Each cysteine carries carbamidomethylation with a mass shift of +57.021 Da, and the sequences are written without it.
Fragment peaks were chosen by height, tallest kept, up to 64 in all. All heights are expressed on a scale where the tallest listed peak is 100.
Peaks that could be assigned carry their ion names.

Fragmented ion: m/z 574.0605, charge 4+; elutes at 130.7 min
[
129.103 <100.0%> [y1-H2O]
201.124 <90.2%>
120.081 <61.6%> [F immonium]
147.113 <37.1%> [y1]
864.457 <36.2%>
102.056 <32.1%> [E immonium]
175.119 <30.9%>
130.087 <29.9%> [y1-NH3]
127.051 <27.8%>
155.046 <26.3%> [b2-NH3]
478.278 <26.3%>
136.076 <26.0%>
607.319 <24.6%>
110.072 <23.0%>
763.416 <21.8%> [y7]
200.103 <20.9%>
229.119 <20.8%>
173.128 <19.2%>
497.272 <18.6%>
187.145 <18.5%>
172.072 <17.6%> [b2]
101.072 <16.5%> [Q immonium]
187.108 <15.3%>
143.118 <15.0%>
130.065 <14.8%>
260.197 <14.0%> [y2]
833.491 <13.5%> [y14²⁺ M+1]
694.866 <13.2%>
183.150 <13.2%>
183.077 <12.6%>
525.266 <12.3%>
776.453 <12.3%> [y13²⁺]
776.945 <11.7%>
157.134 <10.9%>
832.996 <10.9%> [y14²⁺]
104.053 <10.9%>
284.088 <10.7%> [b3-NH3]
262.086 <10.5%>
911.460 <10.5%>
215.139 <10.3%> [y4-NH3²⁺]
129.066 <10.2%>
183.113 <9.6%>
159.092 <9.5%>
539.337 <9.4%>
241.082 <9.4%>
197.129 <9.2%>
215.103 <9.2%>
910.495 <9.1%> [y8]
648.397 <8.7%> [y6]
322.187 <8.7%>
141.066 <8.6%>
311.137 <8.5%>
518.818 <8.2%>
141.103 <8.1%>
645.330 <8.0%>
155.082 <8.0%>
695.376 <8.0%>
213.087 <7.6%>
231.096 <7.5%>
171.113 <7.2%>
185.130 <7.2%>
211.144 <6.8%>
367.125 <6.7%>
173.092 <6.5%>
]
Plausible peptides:
1. GNEEAQIFRPLKFN(deam)TTSVIK, probability 0.90
Precursor error: +0.7 ppm
Explained intensity: 38%
Source protein: 116 kDa U5 small nuclear ribonucleoprotein component (EFTUD2, Q15029)
Protein positions: 570-589

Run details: Sample species: Homo sapiens. Recorded for this sample: material: peripheral blood mononuclear cells; treatment: inflammatory stimulation plus dexamethasone; extract: nuclear proteins; method: Q Exactive LC-MS/MS. Digestion was done with trypsin. Fragmentation was carried out by HCD.